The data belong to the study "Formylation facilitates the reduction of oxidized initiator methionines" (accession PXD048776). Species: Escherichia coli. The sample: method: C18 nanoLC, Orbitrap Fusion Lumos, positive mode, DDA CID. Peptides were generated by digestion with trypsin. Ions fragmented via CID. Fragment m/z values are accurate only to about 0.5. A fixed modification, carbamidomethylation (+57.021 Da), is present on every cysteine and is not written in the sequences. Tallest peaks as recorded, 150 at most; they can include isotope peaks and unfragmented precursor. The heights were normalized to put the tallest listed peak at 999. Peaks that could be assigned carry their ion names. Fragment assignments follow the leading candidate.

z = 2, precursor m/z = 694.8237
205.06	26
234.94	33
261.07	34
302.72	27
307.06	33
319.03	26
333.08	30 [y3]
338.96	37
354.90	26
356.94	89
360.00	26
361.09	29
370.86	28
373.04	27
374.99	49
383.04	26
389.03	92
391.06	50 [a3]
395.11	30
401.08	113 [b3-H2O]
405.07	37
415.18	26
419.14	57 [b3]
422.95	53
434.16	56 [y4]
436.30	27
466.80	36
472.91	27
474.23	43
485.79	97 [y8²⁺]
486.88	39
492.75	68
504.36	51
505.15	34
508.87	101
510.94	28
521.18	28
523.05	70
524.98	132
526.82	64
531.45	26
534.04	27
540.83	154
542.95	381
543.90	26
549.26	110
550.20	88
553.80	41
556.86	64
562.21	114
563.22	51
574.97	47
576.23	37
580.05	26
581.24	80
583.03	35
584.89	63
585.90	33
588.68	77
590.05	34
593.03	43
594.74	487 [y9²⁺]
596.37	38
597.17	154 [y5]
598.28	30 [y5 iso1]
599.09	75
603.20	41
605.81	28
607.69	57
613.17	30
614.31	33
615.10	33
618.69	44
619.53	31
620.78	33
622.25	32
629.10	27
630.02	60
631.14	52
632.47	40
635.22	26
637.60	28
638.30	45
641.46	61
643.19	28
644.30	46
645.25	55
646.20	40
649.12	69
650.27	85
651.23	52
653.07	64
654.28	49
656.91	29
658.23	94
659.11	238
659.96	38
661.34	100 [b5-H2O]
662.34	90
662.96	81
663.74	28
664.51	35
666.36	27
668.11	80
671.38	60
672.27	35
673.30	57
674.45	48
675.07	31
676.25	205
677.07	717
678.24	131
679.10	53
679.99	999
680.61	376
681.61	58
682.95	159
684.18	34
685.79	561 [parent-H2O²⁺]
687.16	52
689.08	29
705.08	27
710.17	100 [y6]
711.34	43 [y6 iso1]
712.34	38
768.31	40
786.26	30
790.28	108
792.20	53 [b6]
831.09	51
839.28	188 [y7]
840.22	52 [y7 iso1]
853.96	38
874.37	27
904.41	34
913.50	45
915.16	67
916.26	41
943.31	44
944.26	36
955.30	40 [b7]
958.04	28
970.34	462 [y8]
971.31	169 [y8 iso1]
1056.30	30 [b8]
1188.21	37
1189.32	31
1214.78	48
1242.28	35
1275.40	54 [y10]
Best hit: ISW[+31.9898]MEIYTGEK, 0.90
Modified residues: dioxidation on W3 | Formula: C62H93N13O21S | Matched intensity: 25% | Bonds covered: 8 of 10 | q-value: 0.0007 | Precursor neutral mass: 1387.633 Da | Order taken from the database: G9-K11